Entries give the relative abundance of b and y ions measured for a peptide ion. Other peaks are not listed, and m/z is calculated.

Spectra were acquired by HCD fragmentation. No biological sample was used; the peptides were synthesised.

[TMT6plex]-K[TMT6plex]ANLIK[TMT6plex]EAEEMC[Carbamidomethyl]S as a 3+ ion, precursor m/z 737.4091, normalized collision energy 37
106.050 8 y1
266.081 97 y2
294.218 24 b1++
329.736 16 b2++
386.758 90 b3++
397.121 8 y3
443.300 61 b4++
499.842 37 b5++
587.428 32 b1
658.465 5 b2
678.471 37 b6++
742.992 50 b7++
772.508 24 b3
778.511 37 b8++
843.032 76 b9++
885.592 26 b4
907.553 100 b10++
973.073 18 b11++
998.676 18 b5
1212.544 13 y8
1325.628 5 y9

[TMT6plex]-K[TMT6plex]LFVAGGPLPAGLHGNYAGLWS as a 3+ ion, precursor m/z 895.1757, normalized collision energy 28
292.129 53 y2
424.294 18 b3++
473.828 32 b4++
509.347 26 b5++
537.857 18 b6++
566.368 55 b7++
671.437 100 b9++
755.482 24 b11++
783.992 21 b12++
805.410 16 y16++
840.534 21 b13++
909.064 24 b14++
994.596 16 b16++
1076.128 21 b17++
1111.646 26 b18++
1140.157 32 b19++
1196.699 66 b20++
1341.866 16 b9
1342.654 18 y13

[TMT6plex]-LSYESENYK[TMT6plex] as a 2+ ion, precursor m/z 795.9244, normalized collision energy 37
343.254 100 b1
376.276 83 y1
430.286 80 b2
539.339 55 y2
593.350 35 b3
653.382 55 y3
722.392 71 b4
782.425 22 y4
809.424 30 b5
869.457 55 y5
938.467 39 b6
998.499 24 y6
1052.510 42 b7
1161.562 19 y7
1215.573 14 b8
1248.595 43 y8

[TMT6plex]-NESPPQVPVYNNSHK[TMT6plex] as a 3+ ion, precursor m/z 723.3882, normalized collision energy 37
257.171 8 y2++
300.687 4 y3++
344.213 6 b1
357.708 5 y4++
376.276 38 y1
414.730 6 y5++
473.256 24 b2
496.262 19 y6++
513.335 30 y2
545.796 2 y7++
560.288 100 b3
594.322 24 y8++
600.367 21 y3
643.856 2 y9++
657.341 6 b4
714.410 17 y4
754.393 2 b5
804.938 3 y12++
828.453 22 y5
882.452 74 b6
981.520 37 b7
991.516 23 y6
1078.573 1 b8
1177.641 3 b9
1187.637 42 y8
1286.705 3 y9

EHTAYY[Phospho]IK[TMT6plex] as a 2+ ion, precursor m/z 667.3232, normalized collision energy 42
267.109 97 b2
368.156 15 b3
376.276 100 y1
489.360 34 y2
732.389 23 y3
895.453 21 y4
966.490 20 y5
1067.538 7 y6

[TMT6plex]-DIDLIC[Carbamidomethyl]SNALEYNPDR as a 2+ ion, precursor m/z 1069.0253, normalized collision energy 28
175.119 57 y1
345.197 29 b1
387.199 14 y3
458.281 14 b2
573.308 100 b3
664.305 29 y5
686.392 29 b4
799.476 43 b5
1338.574 14 y11

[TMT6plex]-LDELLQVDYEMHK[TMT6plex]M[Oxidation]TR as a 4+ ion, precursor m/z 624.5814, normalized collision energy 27
306.511 1 y5+++
343.254 1 b1
390.734 2 y4++
423.202 1 y3
447.560 5 y8+++
458.281 4 b2
459.263 6 y5++
485.902 6 y9+++
518.925 13 y10+++
524.783 10 y6++
561.611 8 y11+++
587.324 37 b3
589.305 12 y7++
599.306 7 y12+++
670.836 29 y8++
700.408 100 b4
728.350 71 y9++
777.884 65 y10++
813.492 33 b5
841.913 38 y11++
898.455 3 y12++
941.551 12 b6
1155.646 1 b8

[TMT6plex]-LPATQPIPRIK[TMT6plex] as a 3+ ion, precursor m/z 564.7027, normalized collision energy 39
343.254 41 b1
371.760 7 y4++
376.276 11 y1
440.307 2 b2
476.829 9 y6++
489.360 8 y2
511.344 9 b3
540.858 3 y7++
591.382 6 y8++
602.374 3 b9++
612.392 8 b4
626.901 5 y9++
675.427 100 y10++
740.450 19 b5
742.514 7 y4
855.598 1 y5
950.587 2 b7
952.651 12 y6
1080.709 2 y7
1181.757 1 y8
1349.847 2 y10

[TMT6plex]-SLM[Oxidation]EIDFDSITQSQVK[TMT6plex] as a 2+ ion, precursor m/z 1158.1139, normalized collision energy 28
376.276 100 y1
430.286 25 b2
475.344 25 y2
690.435 50 y4
819.448 25 b5
919.541 75 y6
934.475 75 b6
1119.657 75 y8
1196.571 50 b8

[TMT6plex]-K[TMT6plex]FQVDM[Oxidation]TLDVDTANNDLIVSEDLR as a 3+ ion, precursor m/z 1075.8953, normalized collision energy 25
175.119 11 y1
288.203 44 y2
403.230 11 y3
481.315 8 b4++
532.273 8 y4
538.829 67 b5++
587.309 6 y10++
612.347 11 b6++
619.305 58 y5
662.870 17 b7++
718.373 64 y6
719.412 47 b8++
730.373 3 y13++
776.926 100 b9++
826.460 86 b10++
831.457 22 y7
883.974 94 b11++
934.497 56 b12++
944.541 25 y8
970.016 50 b13++
1027.037 33 b14++
1059.568 14 y9
1084.059 19 b15++
1141.572 42 b16++
1173.611 25 y10
1198.114 42 b17++
1254.656 67 b18++
1287.654 47 y11
1304.191 53 b19++
1347.707 6 b20++
1358.691 28 y12
1459.739 33 y13
1574.766 33 y14
1673.834 19 y15
1788.861 8 y16